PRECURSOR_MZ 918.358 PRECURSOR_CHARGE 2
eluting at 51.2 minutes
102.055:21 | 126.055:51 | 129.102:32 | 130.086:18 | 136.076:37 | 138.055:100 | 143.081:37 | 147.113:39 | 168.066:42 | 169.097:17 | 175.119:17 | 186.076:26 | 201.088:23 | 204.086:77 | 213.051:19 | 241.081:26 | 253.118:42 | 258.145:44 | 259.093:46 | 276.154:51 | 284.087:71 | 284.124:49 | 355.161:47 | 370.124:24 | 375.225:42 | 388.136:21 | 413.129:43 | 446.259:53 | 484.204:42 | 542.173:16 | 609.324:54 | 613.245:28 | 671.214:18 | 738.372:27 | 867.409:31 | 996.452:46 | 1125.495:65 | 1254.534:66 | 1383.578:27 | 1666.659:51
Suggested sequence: VS(+79.97)DAEEEEEEYAVEK 98%
Modified residues: phosphorylation on S2 | Explained intensity: 61% | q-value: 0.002 | Protein: Heterochromatin protein 1 (Su(var)205, P05205) | Location: 14-28 | Neutral mass: 1834.701 Da | Residues whose order the peaks leave open: V1-A4
Peak identities:
| m/z | ion |
|---|---|
| 147.113 | y1+ |
| 276.154 | y2+ |
| 375.225 | y3+ |
| 446.259 | y4+ |
| 609.324 | y5+ |
| 738.372 | y6+ |
| 867.409 | y7+ |
| 996.452 | y8+ |
| 1125.495 | y9+ |
| 1254.534 | y10+ |
| 1383.578 | y11+ |
| 129.102 | y1-H2O+ |
| 130.086 | y1-NH3+ |
| 258.145 | y2-H2O+ |
| 169.097 | b2-H3PO4+ |
| 284.124 | b3-H3PO4+ |
| 355.161 | b4-H3PO4+ |
| 484.204 | b5-H3PO4+ |
| 613.245 | b6-H3PO4+ |
| 201.088 | internal-AE |
| 241.081 | internal-EE-H2O |
| 259.093 | internal-EE |
| 370.124 | internal-EEE-H2O |
| 388.136 | internal-EEE |
| 102.055 | immonium E |
| 136.076 | immonium Y |

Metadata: The sample originates from Drosophila melanogaster. enzyme=trypsin. Recorded with HCD fragmentation (instrument: Q Exactive).